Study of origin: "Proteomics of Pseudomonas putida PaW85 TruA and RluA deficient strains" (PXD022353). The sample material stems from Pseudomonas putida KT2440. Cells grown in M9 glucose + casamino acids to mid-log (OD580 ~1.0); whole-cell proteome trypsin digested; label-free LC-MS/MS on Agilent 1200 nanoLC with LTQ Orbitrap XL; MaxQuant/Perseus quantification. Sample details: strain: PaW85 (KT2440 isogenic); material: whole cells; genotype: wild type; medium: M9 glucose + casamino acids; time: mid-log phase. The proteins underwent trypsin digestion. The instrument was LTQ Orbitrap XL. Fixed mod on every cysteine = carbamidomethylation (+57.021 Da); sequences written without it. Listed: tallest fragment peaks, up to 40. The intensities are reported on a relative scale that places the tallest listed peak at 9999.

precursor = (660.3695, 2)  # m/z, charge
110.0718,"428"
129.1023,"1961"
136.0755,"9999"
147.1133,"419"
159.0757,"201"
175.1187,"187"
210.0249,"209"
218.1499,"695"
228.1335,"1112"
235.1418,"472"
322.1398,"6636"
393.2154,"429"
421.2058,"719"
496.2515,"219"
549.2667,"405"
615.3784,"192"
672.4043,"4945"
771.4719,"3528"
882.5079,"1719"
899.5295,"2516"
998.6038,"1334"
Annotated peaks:
* 129.1023 = y1-H2O
* 136.0755 = imm. Y
* 147.1133 = y1
* 159.0757 = b2
* 218.1499 = y2
* 228.1335 = internal VQ
* 322.1398 = b3
* 393.2154 = a4
* 421.2058 = b4
* 549.2667 = b5
* 615.3784 = y6
* 672.4043 = y7
* 771.4719 = y8
* 882.5079 = y9-NH3
* 899.5295 = y9
* 998.6038 = y10
Matches:
1. TGYVQVGGLQVAK (secure)
Elemental formula: C59H98N16O18; Theoretical neutral mass: 1318.7245 Da; Mass error: -0.0 ppm; Explained intensity: 96%; Cleavages seen: 8 of 12; Source protein: Malate synthase G (glcB, Q88QX8); Position in protein: 2-14; Species: Pseudomonas putida; Neutral mass: 1318.724 Da; Residues whose order the peaks leave open: T1-G2, G8-V11